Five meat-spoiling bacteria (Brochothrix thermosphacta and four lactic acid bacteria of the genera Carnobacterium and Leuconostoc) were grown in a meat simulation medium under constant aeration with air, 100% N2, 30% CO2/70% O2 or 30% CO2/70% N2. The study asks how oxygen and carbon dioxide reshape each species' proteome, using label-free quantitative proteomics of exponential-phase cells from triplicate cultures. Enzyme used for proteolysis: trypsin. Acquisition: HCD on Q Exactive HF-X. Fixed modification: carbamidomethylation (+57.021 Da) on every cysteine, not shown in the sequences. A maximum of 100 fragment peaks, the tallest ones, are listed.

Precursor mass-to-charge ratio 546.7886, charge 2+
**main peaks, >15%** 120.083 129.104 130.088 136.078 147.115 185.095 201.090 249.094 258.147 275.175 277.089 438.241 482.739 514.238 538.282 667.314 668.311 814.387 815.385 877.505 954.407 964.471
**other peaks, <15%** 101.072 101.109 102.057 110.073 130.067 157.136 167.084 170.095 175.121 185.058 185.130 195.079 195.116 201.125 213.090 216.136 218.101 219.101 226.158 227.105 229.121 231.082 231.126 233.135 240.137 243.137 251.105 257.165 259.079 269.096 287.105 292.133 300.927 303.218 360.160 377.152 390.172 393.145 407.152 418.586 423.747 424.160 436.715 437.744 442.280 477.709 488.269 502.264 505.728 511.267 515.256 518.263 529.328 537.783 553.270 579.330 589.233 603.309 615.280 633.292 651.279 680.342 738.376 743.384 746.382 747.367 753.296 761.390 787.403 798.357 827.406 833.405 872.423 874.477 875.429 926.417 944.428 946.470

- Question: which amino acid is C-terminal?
  Alanine, A.

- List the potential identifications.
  {"KPEYKDIEA": 0.99}

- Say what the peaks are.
  m/z 101.11: a1
m/z 102.06: immonium E
m/z 136.08: immonium Y
m/z 201.09: y2-H2O
m/z 219.10: y2
m/z 226.16: b2
m/z 437.74: b7(2+)
m/z 482.74: y8(2+)
m/z 502.26: b8(2+)
m/z 518.26: b4
m/z 537.78: precursor-H2O(2+)
m/z 538.28: precursor-NH3(2+)
m/z 738.38: y6
m/z 743.38: b6-H2O
m/z 761.39: b6
m/z 874.48: b7
m/z 946.47: y8-H2O
m/z 964.47: y8
Likely interfering peptide: M[Oxidation]EFNDYQK/2 at m/z 545.74, with y1 147.12, y2 275.18, b2 277.09, b3 424.16, y3 438.24, y4 553.27, y5 667.31, y6 814.39